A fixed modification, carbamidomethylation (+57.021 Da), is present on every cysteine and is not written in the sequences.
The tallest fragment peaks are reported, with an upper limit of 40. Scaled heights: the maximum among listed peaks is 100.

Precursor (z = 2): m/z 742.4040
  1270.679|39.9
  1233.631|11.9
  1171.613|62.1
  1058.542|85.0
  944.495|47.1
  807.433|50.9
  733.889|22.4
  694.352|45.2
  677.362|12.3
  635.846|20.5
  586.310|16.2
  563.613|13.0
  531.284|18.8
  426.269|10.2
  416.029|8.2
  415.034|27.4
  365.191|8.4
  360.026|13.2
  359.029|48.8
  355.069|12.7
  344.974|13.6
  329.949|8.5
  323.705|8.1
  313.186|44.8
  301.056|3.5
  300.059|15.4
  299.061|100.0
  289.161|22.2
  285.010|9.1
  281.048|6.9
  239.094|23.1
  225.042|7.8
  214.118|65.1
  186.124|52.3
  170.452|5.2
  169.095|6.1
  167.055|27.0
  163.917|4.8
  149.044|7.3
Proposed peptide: NVVLNHLYIENR, probability 0.99
Chemical formula: C66H106N20O19; Cleavages seen: 8 of 11; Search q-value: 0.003; From protein: SNF1-related protein kinase regulatory subunit beta-3 (KINB3, Q9ZUU8); Taxon: Arabidopsis thaliana; Cleavage: one end was not made by the enzyme; Order not shown by the fragments: N1-V2, I9-E10, N11-R12
Peaks accounted for: 289.161 y2, 531.284 y4, 694.352 y5, 807.433 y6, 944.495 y7, 1058.542 y8, 1171.613 y9, 586.310 y9++, 1270.679 y10, 635.846 y10++, 214.118 b2, 313.186 b3, 426.269 b4, 677.362 b6, 186.124 a2, 733.889 parent-NH3++, 365.191 internal LNH

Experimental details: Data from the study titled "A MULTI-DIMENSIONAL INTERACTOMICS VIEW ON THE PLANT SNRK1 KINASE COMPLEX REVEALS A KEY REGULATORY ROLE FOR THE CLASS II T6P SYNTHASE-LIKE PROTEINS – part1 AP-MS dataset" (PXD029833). The sample was obtained from Arabidopsis thaliana. Proteolytic enzyme: trypsin.